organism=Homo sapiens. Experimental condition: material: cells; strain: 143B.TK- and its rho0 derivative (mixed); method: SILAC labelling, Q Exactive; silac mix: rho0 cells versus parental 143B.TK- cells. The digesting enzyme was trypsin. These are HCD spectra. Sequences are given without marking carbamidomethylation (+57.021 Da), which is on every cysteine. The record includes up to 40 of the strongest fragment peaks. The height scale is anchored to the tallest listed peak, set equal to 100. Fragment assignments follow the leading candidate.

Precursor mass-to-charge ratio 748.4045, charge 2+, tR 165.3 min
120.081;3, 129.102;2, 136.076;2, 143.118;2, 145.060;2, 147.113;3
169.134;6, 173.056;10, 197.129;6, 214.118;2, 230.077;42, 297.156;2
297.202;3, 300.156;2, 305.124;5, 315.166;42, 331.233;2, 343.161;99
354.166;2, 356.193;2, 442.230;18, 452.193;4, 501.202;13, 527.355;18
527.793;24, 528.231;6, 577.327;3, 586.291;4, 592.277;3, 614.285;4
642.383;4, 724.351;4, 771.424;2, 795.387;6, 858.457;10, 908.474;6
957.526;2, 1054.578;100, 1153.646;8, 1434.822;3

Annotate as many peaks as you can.
147.11 [y1 +K], 331.23 [y3 +AI], 527.36 [y5 +PV], 642.38 [y6 +D], 771.42 [y7 +E], 858.46 [y8 +S], 957.53 [y9 +V], 1054.58 [y10 +P], 527.79 [y10 2+], 1153.65 [y11 +V], 577.33 [y11 2+], 173.06 [b1 +(+43.01)-E], 230.08 [b2 +G], 343.16 [b3 +L], 442.23 [b4 +V], 129.10 [y1-H2O], 145.06 [a1], 315.17 [a3], 169.13 [internal VP-CO], 197.13 [internal VP], 528.23 [internal PVSED]

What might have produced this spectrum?
(+43.01)-EGLVPVSEDPVAIK
Certainty: 99%
Other possibilities: nothing close

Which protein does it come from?
Ubiquitin carboxyl-terminal hydrolase 10 (USP10, Q14694), residues 382 to 395.

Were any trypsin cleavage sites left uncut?
No site was missed.

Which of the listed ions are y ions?
y1, y3, y5, y6, y7, y8, y9, y10 and y11.

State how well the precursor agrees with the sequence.
Computed m/z 748.4038, giving +1.0 ppm error.